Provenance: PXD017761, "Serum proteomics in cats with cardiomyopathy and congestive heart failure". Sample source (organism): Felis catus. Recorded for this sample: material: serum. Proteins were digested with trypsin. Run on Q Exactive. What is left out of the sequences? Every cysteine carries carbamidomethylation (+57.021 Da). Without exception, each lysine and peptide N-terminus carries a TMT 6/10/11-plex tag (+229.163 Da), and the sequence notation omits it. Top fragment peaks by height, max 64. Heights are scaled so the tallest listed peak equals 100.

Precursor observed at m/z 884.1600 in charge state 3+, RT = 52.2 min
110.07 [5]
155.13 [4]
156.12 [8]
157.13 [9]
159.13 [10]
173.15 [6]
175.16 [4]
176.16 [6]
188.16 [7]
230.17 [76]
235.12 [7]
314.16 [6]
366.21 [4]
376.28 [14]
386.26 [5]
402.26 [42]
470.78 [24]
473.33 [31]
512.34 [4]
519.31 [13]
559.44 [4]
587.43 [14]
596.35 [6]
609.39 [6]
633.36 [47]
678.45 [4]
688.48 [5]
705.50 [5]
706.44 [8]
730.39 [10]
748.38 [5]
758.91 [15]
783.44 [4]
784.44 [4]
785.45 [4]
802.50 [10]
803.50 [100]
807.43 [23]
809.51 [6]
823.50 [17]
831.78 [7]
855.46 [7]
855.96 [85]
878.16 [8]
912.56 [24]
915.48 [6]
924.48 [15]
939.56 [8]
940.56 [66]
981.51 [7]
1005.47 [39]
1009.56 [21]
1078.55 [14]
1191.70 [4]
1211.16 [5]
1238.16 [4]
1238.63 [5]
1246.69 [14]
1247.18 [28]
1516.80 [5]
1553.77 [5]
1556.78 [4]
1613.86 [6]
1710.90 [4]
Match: KTDHPPGPKPCDCPK [almost certain]
Chemical formula: C105[13C]16H196N26[15N]4O31S2
Mass error: +1.5 ppm
Bonds covered: 12 of 14
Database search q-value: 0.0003
Measured neutral mass: 2649.458 Da
Fragment matches: 110.07 -> H immonium; 230.17 -> tag ion; 235.12 -> HP internal; 376.28 -> y1; 402.26 -> b3²⁺; 470.78 -> b4²⁺; 473.33 -> y2; 512.34 -> GPK internal; 519.31 -> b5²⁺; 559.44 -> a1; 587.43 -> b1; 596.35 -> b7²⁺; 609.39 -> PGPK internal; 633.36 -> y3; 688.48 -> b2; 730.39 -> y8²⁺; 748.38 -> y4; 758.91 -> y9²⁺; 803.50 -> b3; 807.43 -> y10²⁺; 823.50 -> b9²⁺; 855.96 -> y11²⁺; 878.16 -> p-H2O³⁺; 912.56 -> a4; 915.48 -> y12-H2O²⁺; 924.48 -> y12²⁺; 940.56 -> b4; 1005.47 -> y6; 1009.56 -> b12²⁺; 1516.80 -> y9; 1613.86 -> y10; 1710.90 -> y11